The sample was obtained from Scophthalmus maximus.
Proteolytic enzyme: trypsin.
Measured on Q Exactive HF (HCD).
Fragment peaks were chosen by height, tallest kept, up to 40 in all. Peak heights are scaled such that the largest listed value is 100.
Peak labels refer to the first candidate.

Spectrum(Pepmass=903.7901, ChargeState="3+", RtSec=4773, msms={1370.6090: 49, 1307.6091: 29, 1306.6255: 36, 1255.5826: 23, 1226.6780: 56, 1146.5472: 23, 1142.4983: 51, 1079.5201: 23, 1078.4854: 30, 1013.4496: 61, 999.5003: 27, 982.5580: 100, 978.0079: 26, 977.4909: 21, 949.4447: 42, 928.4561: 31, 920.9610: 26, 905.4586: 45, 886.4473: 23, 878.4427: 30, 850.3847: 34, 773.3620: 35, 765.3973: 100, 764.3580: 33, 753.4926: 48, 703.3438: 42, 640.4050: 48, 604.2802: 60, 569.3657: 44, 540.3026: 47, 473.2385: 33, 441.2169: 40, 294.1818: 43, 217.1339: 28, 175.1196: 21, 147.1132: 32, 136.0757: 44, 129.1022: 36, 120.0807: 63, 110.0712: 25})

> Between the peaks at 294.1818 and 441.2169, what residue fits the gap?
The match is methionine (M) with oxidation: gap 147.0351, residue mass 147.0354.

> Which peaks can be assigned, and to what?
147.1132 = y1 | 294.1818 = y2 | 441.2169 = y3 | 604.2802 = y4 | 703.3438 = y5 | 850.3847 = y6 | 1013.4496 = y7 | 1142.4983 = y8 | 1255.5826 = y9 | 1370.6090 = y10 | 569.3657 = b5 | 640.4050 = b6 | 753.4926 = b7 | 982.5580 = b9 | 1226.6780 = b11 | 129.1022 = y1-H2O | 949.4447 = y7-CH4SO | 473.2385 = int DPFI | 120.0807 = F immonium | 136.0757 = Y immonium

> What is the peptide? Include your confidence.
KVEIVAINDPFIDLEYM[+15.9949]VYM[+15.9949]FK - 99%

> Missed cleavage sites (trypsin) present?
After K1; 1 in total.

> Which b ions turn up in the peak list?
b5, b6, b7, b9 and b11.

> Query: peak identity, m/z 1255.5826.
Ion y9 is the peak at m/z 1255.5826: the last 9 residues (LEYMVYMFK), charge 1+.